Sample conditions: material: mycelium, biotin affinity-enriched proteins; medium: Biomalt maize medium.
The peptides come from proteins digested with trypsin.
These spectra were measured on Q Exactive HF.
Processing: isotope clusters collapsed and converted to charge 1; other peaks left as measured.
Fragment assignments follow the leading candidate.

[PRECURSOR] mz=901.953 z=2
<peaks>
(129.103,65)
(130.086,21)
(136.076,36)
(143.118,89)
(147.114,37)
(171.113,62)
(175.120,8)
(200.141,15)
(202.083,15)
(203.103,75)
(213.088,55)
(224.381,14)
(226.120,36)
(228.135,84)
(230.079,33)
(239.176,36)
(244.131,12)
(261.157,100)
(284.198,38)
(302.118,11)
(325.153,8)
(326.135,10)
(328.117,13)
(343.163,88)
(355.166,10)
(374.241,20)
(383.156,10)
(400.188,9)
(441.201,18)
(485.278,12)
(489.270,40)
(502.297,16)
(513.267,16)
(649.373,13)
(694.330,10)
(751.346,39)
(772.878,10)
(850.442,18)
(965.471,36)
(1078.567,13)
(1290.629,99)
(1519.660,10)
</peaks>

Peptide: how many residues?
The peptide has 16 residues.

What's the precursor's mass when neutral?
1801.891 Da; that is (m/z − 1.00728) times 2.

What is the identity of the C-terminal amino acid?
Residue: lysine (K).

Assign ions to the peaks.
147.114  y1 +K
261.157  y2 +N
374.241  y3 +I
502.297  y4 +Q
649.373  y5 +F
850.442  y7 +NS
965.471  y8 +D
1078.567  y9 +I
1290.629  y11 +PD
171.113  b2 +GL
284.198  b3 +I
513.267  b5 +ND
129.103  y1-H2O
130.086  y1-NH3
244.131  y2-NH3
485.278  y4-NH3
694.330  y12-H2O(2+)
751.346  y13-H2O(2+)
143.118  a2
200.141  IN-CO internal
202.083  NS internal
213.088  DP internal
228.135  IN internal
230.079  ND internal
328.117  DPD internal
343.163  IND internal
441.201  DPDI internal

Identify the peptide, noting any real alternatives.
GLINDPDIDNSFQINK 0.99

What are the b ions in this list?
b2, b3 and b5.

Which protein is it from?
Phospho-2-dehydro-3-deoxyheptonate aldolase (SMACR_08477, A0A8S8ZI64), residues 121 to 136.

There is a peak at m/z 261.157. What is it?
Ion: y2. m/z: 261.157. Corresponds to the last 2 residues (NK), charge 1+.